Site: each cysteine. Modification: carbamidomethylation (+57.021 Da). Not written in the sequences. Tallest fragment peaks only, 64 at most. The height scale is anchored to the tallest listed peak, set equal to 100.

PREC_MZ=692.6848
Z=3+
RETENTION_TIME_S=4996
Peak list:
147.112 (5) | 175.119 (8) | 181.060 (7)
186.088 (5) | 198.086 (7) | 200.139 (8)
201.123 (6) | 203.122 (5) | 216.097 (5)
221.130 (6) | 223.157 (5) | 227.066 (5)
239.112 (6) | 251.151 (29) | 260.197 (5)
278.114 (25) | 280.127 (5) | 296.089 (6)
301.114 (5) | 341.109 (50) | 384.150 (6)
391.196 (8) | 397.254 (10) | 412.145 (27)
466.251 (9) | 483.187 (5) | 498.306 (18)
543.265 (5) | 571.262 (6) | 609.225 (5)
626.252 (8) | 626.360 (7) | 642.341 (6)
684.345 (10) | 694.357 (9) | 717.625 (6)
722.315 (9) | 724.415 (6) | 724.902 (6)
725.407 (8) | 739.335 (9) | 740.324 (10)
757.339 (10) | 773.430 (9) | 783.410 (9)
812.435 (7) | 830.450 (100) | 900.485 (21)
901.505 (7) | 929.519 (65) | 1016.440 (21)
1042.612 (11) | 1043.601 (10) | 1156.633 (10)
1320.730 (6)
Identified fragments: 147.112 y1; 260.197 y2; 397.254 y3; 498.306 y4; 626.360 y5; 773.430 y6; 830.450 y7; 929.519 y8; 1042.612 y9; 1156.633 y10; 757.339 b8; 812.435 y7-H2O; 227.066 b2-NH3; 341.109 b3-NH3; 412.145 b4-NH3; 483.187 b5-NH3; 626.252 b7-H2O; 739.335 b8-H2O; 740.324 b8-NH3; 1016.440 b10-H2O; 216.097 a2; 186.088 internal-NA; 201.123 internal-SL; 223.157 internal-HL-CO; 239.112 internal-TH; 251.151 internal-HL; 278.114 internal-YN; 301.114 internal-DNA; 391.196 internal-LYN
Proposed peptides:
#1 QDNAAGSLYNIVGFQTHLK (90%)
Elemental formula: C92H142N26O29
Monoisotopic mass: 2075.0436 Da
Error: -5.3 ppm
Cleavages seen: 11 of 18
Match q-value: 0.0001

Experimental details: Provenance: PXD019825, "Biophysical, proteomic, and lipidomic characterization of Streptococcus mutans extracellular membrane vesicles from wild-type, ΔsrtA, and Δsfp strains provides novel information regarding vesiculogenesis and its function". The sample material stems from Streptococcus mutans serotype C. Protein cleavage by trypsin. Instrument of acquisition: Q Exactive HF.